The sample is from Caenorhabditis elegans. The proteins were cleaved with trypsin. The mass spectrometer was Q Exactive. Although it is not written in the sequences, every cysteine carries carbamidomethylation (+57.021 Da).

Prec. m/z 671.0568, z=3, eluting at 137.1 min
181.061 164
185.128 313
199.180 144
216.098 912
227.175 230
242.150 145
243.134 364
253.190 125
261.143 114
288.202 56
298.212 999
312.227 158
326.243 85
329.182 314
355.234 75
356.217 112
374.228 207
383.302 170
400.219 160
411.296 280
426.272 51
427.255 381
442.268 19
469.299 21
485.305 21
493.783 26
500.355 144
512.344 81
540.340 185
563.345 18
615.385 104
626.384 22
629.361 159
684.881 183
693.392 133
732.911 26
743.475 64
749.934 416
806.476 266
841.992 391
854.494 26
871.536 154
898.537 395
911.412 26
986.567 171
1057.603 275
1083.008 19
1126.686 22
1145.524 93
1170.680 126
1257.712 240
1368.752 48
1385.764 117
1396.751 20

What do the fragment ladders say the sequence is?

The neutral mass calculated from the precursor m/z 671.0568 and charge 3+ is 2010.149 Da.

From the C-terminus, the y series, with water plus one proton (19.018) as its origin:
y2 288.202: +269.184 = a gap that may be L/I + R (this step gives no order)
y4 500.355: +212.153 = a gap that may be L/I + V (this step gives no order)
y5 615.385: +115.030 = D
y6 743.475: +128.090 = K
y7 871.536: +128.061 = Q
y8 986.567: +115.031 = D
y9 1057.603: +71.036 = A
y10 1170.680: +113.077 = L/I
y11 1257.712: +87.032 = S
y12 1385.764: +128.052 = Q
Whole peptide (MH+) minus the last y ion: 625.39 = residues left unassigned

For the b series, read from the N-terminus and start from a proton (1.007):
b2 216.098: +215.091 = a gap that may be N + T, or Q + S (this step gives no order)
b3 329.182: +113.084 = L/I
b4 400.219: +71.037 = A
b6 626.384: +226.165 = a mass that would fit L/I + L/I

Sequence with mass gaps: [gap 215.091]LA[gap 226.165]QSLADQKD[gap 212.153][gap 269.184]. L = Leu or Ile.

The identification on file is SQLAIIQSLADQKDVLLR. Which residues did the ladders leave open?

215.091 Da is SQ, whose residues add up to 215.091.
226.165 Da is II, whose residues add up to 226.168.
212.153 Da is VL, whose residues add up to 212.152.
269.184 Da is LR, whose residues add up to 269.185.
Its calculated mass is 2010.147 Da, and the precursor gives 2010.149.

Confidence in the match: very strong, 99%
Peaks accounted for: 298.212 -> int. LAI, 216.098 -> b2, 749.934 -> y13²⁺, 898.537 -> y16²⁺, 841.992 -> y15²⁺, 329.182 -> b3, 185.128 -> int. LA, 411.296 -> int. LAII, 1057.603 -> y9, 806.476 -> y14²⁺, 1257.712 -> y11, 227.175 -> int. II, 684.881 -> y12-NH3²⁺, 986.567 -> y8, 400.219 -> b4, 629.361 -> y11²⁺, 871.536 -> y7, 242.150 -> int. QL, 199.180 -> int. II-CO, 500.355 -> y4, 693.392 -> y12²⁺, 1170.680 -> y10, 1385.764 -> y12, 615.385 -> y5, 326.243 -> int. VLL, 355.234 -> int. IIQ, 743.475 -> y6, 288.202 -> y2, 426.272 -> int. QLAI, 1368.752 -> y12-NH3, 493.783 -> y8²⁺, 626.384 -> b6, 442.268 -> int. IIQS